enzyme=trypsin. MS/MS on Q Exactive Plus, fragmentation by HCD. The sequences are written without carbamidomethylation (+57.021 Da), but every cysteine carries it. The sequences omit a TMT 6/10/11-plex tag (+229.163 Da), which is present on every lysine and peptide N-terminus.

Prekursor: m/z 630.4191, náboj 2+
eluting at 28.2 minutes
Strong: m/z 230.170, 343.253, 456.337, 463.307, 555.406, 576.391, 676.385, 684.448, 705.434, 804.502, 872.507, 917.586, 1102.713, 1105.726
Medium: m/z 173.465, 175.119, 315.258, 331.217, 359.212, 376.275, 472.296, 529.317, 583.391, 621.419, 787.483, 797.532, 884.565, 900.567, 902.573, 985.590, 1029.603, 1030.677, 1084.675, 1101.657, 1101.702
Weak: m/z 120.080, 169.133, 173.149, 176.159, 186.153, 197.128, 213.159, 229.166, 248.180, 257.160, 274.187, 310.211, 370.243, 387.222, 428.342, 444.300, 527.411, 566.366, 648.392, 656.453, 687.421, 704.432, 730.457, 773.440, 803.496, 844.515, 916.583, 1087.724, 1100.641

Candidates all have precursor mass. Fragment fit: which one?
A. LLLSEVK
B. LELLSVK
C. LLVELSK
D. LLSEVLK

C - LLVELSK.

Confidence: secure
What each peak is: {"internal-LV": 213.159, "tag ion": 230.170, "a(1)": 315.258, "b(1)": 343.253, "y(1)": 376.275, "a(2)": 428.342, "b(2)": 456.337, "y(2)": 463.307, "a(3)": 527.411, "b(3)": 555.406, "y(3)": 576.391, "prec-H2O++": 621.419, "a(4)": 656.453, "b(4)": 684.448, "y(4)-H2O": 687.421, "y(4)": 705.434, "b(5)": 797.532, "y(5)": 804.502, "b(6)": 884.565, "y(6)-NH3": 900.567, "y(6)": 917.586}